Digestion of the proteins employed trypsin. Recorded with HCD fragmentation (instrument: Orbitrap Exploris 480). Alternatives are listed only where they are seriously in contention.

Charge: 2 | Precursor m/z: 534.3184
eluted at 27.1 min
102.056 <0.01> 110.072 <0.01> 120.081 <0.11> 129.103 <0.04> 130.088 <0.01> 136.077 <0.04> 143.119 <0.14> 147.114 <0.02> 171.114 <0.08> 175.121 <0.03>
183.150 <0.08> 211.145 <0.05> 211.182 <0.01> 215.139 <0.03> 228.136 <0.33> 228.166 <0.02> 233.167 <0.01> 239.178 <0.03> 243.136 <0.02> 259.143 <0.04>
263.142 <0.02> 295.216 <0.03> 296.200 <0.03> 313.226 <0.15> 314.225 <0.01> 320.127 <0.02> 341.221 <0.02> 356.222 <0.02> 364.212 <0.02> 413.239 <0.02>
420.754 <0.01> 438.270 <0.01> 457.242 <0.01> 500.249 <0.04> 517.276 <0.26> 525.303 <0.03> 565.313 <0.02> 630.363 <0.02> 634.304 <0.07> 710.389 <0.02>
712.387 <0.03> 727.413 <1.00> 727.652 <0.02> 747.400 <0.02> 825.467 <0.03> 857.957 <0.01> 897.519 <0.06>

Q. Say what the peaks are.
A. y(7) at 727.413, b(3) at 228.136, y(5) at 517.276, a(4) at 313.226, a(2) at 143.119, int(LP-28) at 183.150, b(2) at 171.114, y(9) at 897.519, int(LP) at 211.145, y(5)^2 at 259.143, y(5)-17 at 500.249, y(1) at 175.121, y(6) at 630.363, y(7)^2 at 364.212, b(4) at 341.221, y(7)-17 at 710.389, y(8)^2 at 420.754, b(5) at 438.270

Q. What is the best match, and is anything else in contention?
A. GLGLPIPGSTR
Posterior probability: 0.99

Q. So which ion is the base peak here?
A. The peak at m/z 727.413 is the ion y(7), which here means the last 7 residues (PIPGSTR), charge 1+.